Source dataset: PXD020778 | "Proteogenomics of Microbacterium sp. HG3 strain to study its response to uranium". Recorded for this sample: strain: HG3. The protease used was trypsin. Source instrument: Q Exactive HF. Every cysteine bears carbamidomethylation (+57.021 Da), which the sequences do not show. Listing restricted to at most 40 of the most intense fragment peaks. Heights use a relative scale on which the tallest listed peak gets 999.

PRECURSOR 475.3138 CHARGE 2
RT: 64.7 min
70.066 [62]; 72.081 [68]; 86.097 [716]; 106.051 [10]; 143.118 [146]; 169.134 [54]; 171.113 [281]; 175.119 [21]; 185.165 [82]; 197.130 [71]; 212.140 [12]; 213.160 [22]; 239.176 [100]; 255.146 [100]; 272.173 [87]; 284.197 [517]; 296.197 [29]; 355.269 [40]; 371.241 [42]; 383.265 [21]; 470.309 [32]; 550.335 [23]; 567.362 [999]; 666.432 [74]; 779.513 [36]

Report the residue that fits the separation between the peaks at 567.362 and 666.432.
It works out to 99.070, which fits valine (V) (residue mass 99.068).

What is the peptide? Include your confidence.
GLLVPVVPR - 99%

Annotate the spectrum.
175.12: y1, 272.17: y2, 371.24: y3, 470.31: y4, 567.36: y5, 666.43: y6, 779.51: y7, 171.11: b2, 284.20: b3, 383.27: b4, 255.15: y2-NH3, 550.34: y5-NH3, 143.12: a2, 355.27: a4, 169.13: VP-CO internal, 185.17: LV-CO internal, 197.13: VP internal, 213.16: LV internal, 296.20: VPV internal, 70.07: P immonium, 72.08: V immonium, 86.10: L/I immonium

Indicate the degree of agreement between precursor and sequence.
Calculated m/z 475.3133 implies an error of +1.1 ppm.

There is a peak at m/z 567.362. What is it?
m/z 567.362 = y5; the last 5 residues (PVVPR), charge 1+.